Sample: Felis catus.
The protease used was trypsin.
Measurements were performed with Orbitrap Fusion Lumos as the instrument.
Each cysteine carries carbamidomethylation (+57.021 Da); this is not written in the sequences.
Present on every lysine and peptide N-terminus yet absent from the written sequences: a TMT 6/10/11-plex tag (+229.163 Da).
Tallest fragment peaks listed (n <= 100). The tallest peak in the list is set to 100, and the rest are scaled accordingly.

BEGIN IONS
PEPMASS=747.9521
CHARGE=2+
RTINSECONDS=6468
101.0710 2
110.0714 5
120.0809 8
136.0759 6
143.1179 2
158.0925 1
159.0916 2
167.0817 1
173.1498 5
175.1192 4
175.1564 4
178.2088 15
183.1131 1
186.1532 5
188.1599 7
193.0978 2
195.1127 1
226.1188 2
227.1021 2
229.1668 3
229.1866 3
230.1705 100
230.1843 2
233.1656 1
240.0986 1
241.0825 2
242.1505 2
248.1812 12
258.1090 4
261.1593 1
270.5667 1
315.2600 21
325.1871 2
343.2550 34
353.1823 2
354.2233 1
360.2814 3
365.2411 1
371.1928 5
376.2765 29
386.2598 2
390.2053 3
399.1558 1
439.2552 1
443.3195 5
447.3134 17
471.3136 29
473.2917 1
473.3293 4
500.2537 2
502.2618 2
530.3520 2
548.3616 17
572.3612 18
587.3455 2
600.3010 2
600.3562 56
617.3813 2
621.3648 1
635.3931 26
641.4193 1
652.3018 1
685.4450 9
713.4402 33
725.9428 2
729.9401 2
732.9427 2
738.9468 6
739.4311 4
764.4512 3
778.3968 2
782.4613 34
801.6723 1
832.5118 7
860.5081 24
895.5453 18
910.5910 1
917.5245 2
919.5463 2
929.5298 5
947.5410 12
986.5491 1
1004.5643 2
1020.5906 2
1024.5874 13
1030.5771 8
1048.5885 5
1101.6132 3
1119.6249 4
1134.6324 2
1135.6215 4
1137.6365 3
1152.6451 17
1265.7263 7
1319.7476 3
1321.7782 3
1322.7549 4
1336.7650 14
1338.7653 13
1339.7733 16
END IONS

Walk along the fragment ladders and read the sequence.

For precursor m/z 747.9521 and charge 2+: neutral mass 1493.890 Da.

The y series goes from the C-terminus, and its starting value is water plus a proton (19.018):
y1 376.2765: +357.2587 = K(+229.16)
y2 447.3134: +71.0369 = A
y3 548.3616: +101.0482 = T
y4 635.3931: +87.0315 = S
y5 782.4613: +147.0682 = F
y6 895.5453: +113.0840 = L/I
y7 1024.5874: +129.0421 = E
y8 1152.6451: +128.0577 = Q
Going from the last y ion to the whole peptide (MH+): 342.25 = L/I with the terminal +229.16

b ions in order from the N-terminus, measured from a proton (1.007):
b1 343.2550: +342.2477 = L/I with the terminal +229.16
b2 471.3136: +128.0586 = Q
b3 600.3562: +129.0426 = E
b4 713.4402: +113.0840 = L/I
b5 860.5081: +147.0679 = F
b6 947.5410: +87.0329 = S
b7 1048.5885: +101.0475 = T
b8 1119.6249: +71.0364 = A
The gap from the last b ion to the whole peptide (MH+, less water) is 357.26, which corresponds to K(+229.16)

The matching sequence is LQEIFSTAK, which has a calculated mass of 1493.886 Da. These steps cannot tell L from I.

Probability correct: 0.99
Labelled peaks:
immonium Q: 101.0710
immonium F: 120.0809
intact tag: 230.1705
internal-IF-CO: 233.1656
internal-QE-H2O: 240.0986
internal-QE: 258.1090
internal-IF: 261.1593
a1+: 315.2600
b1+: 343.2550
internal-QEI-H2O: 353.1823
internal-QEI: 371.1928
y1+: 376.2765
internal-EIF: 390.2053
a2+: 443.3195
y2+: 447.3134
b2+: 471.3136
y3-H2O+: 530.3520
y3+: 548.3616
a3+: 572.3612
b3+: 600.3562
y4-H2O+: 617.3813
y4+: 635.3931
a4+: 685.4450
b4+: 713.4402
prec-H2O++: 738.9468
prec-NH3++: 739.4311
y5-H2O+: 764.4512
y5+: 782.4613
a5+: 832.5118
b5+: 860.5081
y6+: 895.5453
a6+: 919.5463
b6-H2O+: 929.5298
b6+: 947.5410
a7+: 1020.5906
y7+: 1024.5874
b7-H2O+: 1030.5771
b7+: 1048.5885
b8-H2O+: 1101.6132
b8+: 1119.6249
y8-H2O+: 1134.6324
y8-NH3+: 1135.6215
y8+: 1152.6451